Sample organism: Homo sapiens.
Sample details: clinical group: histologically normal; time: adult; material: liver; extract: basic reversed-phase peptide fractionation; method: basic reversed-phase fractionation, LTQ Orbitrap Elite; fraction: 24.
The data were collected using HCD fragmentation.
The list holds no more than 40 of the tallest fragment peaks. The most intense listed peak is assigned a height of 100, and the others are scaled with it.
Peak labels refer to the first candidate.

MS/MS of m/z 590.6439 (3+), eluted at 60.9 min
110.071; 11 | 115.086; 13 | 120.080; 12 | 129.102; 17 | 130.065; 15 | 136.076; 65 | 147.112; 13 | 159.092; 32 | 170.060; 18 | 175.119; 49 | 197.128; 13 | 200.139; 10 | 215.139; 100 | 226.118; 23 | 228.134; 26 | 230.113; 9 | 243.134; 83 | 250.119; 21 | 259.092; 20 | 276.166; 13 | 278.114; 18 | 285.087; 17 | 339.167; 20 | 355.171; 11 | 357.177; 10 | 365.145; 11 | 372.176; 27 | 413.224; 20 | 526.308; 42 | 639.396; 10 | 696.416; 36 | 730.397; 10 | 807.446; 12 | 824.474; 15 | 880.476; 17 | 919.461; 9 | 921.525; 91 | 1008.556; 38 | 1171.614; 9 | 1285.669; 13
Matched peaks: 175.119 -> y_1 +R, 276.166 -> y_2 +T, 413.224 -> y_3 +H, 526.308 -> y_4 +L, 639.396 -> y_5 +I, 696.416 -> y_6 +G, 824.474 -> y_7 +Q, 921.525 -> y_8 +P, 1008.556 -> y_9 +S, 1171.614 -> y_10 +Y, 1285.669 -> y_11 +N, 243.134 -> b_2 +IE, 372.176 -> b_3 +E, 807.446 -> y_7-NH3, 215.139 -> a_2, 200.139 -> internal LN-CO, 226.118 -> internal PQ, 228.134 -> internal LN, 250.119 -> internal NY-CO, 259.092 -> internal EE, 278.114 -> internal NY, 339.167 -> internal ELN-H2O, 357.177 -> internal ELN, 365.145 -> internal NYS, 110.071 -> Imm-H, 136.076 -> Imm-Y
Putative IDs:
#1 IEELNYSPQGILHTR (prob. 99%)
PTMs: none
Formula: C78H124N22O25
Protein match: Aldehyde oxidase (AOX1, Q06278)
Location: 1217-1231